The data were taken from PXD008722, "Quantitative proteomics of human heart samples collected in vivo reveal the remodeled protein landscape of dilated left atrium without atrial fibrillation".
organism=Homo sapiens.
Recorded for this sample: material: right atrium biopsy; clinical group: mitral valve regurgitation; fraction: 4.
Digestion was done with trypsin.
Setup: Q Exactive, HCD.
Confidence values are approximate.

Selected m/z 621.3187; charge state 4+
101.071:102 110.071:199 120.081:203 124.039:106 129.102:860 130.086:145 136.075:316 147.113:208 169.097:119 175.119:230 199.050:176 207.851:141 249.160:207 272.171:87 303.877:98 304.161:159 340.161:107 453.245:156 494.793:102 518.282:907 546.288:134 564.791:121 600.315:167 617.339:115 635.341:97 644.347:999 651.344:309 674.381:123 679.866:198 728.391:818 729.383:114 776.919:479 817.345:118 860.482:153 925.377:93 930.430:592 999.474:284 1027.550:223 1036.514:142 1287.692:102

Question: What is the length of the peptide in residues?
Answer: Number of residues: 22.

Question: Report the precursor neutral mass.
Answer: First m/z − 1.00728, then × 4: 2481.246 Da.

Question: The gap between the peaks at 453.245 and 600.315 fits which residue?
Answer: Difference 147.070, in line with phenylalanine (F) (residue mass 147.068).

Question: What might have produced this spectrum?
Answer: IPNQFQSDPPAPSDKSVKIEER [0.99]

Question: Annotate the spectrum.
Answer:
ion	m/z
imm(Q)	101.071
imm(F)	120.081
internal PA	169.097
y1	175.119
y2	304.161
internal PNQ	340.161
b4	453.245
y8²⁺	494.793
y14³⁺	518.282
y4	546.288
b5	600.315
y11-H2O²⁺	635.341
y11²⁺	644.347
y5	674.381
y12²⁺	679.866
y13²⁺	728.391
y14²⁺	776.919
y7	860.482
b8	930.430
y11	1287.692